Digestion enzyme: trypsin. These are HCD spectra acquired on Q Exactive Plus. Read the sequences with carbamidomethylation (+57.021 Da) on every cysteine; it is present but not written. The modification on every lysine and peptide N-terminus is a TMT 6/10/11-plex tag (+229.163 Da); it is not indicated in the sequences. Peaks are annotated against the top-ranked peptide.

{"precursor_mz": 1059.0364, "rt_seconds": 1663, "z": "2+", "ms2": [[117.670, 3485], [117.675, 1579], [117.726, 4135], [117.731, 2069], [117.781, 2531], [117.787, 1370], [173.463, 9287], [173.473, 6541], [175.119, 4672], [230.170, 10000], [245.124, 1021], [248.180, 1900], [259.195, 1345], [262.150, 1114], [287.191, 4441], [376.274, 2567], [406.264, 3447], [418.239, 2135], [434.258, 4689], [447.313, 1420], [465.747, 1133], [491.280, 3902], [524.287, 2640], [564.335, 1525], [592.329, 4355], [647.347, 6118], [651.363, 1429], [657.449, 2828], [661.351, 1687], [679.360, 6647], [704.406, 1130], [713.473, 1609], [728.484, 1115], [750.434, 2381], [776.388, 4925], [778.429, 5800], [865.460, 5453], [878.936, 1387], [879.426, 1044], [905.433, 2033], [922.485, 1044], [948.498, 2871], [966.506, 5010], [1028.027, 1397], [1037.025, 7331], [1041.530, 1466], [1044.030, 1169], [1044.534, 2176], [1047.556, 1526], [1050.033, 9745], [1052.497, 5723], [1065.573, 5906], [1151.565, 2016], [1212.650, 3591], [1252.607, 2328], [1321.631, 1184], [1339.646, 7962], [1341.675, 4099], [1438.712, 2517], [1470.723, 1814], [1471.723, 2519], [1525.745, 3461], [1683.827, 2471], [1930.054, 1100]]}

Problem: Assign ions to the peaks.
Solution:
175.119	y1
262.150	y2
418.239	y4
647.347	y6
776.388	y7
905.433	y8
1052.497	y9
1151.565	y10
1252.607	y11
1339.646	y12
1438.712	y13
1525.745	y14
1683.827	y16
287.191	b1
434.258	b2
491.280	b3
592.329	b4
679.360	b5
778.429	b6
865.460	b7
966.506	b8
1065.573	b9
1212.650	b10
1341.675	b11
1470.723	b12
245.124	y2-NH3
1321.631	y12-H2O
661.351	b5-H2O
948.498	b8-H2O
1047.556	b9-H2O
259.195	a1
406.264	a2
564.335	a4
651.363	a5
750.434	a6
1050.033	prec-H2O²⁺
230.170	whole tag
1471.723	b12 M+1

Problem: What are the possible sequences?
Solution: GFGTSVSTVFEETQGVSR, firm

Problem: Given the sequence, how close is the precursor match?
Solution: Error -2.7 ppm vs. calculated m/z 1059.0393.